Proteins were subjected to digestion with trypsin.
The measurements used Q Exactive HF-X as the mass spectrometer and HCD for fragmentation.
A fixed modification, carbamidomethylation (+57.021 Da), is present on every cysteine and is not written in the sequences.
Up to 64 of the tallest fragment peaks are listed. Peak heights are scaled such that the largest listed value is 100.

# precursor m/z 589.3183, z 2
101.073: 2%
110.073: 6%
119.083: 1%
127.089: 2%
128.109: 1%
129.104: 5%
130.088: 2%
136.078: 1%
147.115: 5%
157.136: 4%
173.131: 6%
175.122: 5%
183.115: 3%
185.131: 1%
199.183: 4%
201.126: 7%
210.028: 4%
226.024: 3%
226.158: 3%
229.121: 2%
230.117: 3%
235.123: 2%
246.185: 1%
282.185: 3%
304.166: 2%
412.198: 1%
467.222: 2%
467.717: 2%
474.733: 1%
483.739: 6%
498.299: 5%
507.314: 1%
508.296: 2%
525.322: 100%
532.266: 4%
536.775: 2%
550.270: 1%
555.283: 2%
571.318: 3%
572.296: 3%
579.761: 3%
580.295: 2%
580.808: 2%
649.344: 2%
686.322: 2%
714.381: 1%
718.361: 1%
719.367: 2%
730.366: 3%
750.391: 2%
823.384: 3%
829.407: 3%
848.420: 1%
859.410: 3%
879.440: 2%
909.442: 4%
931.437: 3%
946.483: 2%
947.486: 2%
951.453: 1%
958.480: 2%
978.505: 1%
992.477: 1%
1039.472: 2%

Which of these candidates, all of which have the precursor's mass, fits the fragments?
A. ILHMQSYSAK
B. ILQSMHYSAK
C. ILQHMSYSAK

Candidate C.

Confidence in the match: fairly high
Peak annotations: imm Q = 101.073, imm H = 110.073, y1-H2O = 129.104, y1-NH3 = 130.088, imm Y = 136.078, y1 = 147.115, a2 = 199.183, y2-NH3 = 201.126, y7++ = 412.198, y8-H2O++ = 467.222, y8-NH3++ = 467.717, y5 = 555.283, precursor-H2O++ = 580.295, precursor-NH3++ = 580.808, y6 = 686.322, y7 = 823.384, y8 = 951.453